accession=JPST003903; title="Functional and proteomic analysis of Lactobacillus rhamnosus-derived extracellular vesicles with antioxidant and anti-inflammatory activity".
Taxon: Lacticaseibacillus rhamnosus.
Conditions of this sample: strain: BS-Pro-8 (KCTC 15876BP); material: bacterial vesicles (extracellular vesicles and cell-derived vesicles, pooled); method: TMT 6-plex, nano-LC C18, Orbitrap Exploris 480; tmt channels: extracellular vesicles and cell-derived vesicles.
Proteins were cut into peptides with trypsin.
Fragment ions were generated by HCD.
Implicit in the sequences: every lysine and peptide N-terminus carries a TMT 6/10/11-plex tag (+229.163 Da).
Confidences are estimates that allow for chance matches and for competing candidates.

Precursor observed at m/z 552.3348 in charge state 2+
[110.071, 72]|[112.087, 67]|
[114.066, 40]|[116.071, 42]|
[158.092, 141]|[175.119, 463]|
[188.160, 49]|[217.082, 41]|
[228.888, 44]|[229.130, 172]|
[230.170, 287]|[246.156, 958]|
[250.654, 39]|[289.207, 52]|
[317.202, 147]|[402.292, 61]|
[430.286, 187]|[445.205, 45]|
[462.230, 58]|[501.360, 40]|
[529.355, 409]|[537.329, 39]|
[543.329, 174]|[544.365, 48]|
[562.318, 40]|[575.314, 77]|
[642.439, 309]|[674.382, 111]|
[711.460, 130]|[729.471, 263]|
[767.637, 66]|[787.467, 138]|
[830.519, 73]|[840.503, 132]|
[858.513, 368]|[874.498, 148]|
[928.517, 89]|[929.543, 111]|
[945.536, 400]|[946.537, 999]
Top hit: SLVLSEAR
Reliability: secure, 99%
Competing matches: none found
Monoisotopic mass: 1102.6549 Da
Intensity explained: 70%
Backbone bonds with an ion: 7 of 7
Precursor neutral mass: 1102.655 Da
Residues whose order the peaks leave open: none
Interpreted peaks:
y2	246.156
y1	175.119
b3	529.355
b6	858.513
b4	642.439
intact tag	230.170
b5	729.471
b2	430.286
parent-H2O^2	543.329
y2-NH3	229.130
b1	317.202
y1-NH3	158.092
y7	787.467
b6-H2O	840.503
b5-H2O	711.460
y6	674.382
b7	929.543
y5	575.314
a6	830.519
immonium R-NH3	112.087
a2	402.292
y4	462.230
a1	289.207
y4-NH3	445.205
SE internal	217.082
a3	501.360